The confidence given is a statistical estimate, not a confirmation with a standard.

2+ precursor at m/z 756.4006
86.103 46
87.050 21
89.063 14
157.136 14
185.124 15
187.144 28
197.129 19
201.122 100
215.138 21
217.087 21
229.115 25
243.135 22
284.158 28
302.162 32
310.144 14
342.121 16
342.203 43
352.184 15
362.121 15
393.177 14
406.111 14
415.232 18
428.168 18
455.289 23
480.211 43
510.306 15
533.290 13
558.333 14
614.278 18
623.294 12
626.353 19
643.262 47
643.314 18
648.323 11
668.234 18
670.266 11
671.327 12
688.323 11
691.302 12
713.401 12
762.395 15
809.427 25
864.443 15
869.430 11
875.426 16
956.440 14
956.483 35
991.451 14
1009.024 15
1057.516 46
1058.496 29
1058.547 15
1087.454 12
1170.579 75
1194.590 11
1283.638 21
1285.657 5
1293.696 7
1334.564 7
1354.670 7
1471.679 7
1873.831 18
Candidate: DILLTSLIYSMDK
Match confidence: 90%
Precursor error: -5.7 ppm
Intensity explained: 26%
Bond coverage: 7 of 12
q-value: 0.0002
Measured neutral mass: 1510.787 Da
Residues the ladder does not order: D1-I2, L7-Y9, M11-K13
Peak annotations: [(393.177, "y3+ +MDK"), (480.211, "y4+ +S"), (869.430, "y7+ +LIY"), (956.483, "y8+ +S"), (1057.516, "y9+ +T"), (229.115, "b2+ +DI"), (342.203, "b3+ +L"), (455.289, "b4+ +L"), (201.122, "a2+")]

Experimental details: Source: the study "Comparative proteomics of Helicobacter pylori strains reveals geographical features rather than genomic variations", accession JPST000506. The study profiles the whole proteomes of 7 Helicobacter pylori strains by LC-MS/MS. It searches the data against a non-redundant tryptic peptide database built from 52 sequenced H. pylori genomes, so that strains without a sequenced genome can also be analysed. Strains are clustered by proteome profile and compared with genome-based clustering, and phosphorylation sites are identified. The sample: organism: Helicobacter pylori. Protease for the digest: trypsin.